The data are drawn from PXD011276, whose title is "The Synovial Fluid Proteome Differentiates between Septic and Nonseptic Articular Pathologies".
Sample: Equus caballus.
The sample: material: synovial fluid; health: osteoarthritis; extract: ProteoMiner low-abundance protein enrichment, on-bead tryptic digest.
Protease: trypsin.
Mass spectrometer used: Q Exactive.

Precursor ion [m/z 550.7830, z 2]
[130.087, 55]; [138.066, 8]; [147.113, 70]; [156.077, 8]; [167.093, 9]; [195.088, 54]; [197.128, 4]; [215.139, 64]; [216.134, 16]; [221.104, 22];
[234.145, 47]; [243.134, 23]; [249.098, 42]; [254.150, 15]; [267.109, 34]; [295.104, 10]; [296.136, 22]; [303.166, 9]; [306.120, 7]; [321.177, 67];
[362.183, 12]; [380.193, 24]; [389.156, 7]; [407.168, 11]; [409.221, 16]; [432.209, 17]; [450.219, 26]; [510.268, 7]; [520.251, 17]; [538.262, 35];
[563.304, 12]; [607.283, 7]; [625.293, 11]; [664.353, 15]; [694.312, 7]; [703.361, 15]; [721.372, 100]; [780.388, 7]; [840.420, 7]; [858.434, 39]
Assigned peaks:
- y1, 147.11
- y2, 234.15
- y3, 321.18
- y6, 721.37
- b2, 267.11
- b3, 380.19
- b6, 780.39
- y1-17, 130.09
- y2-18, 216.13
- y3-18, 303.17
- y6-18, 703.36
- b2-18, 249.10
- b3-18, 362.18
- int EL-28, 215.14
- int EL, 243.13
Sequence: HELM[Oxidation]RPSSK (0.85); or something unlisted (0.15)
PTMs: oxidation on M4
Molecular formula: C45H77N15O15S
Explained intensity: 60%
Bond coverage: 5 of 8
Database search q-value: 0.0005
From protein: [histone H3]-lysine(9) N-methyltransferase (EHMT1, A0A9L0S4R7)
Position in protein: 597-605
Taxon: Equus caballus
Neutral mass: 1099.551 Da
Order not shown by the fragments: H1-E2, M4-P6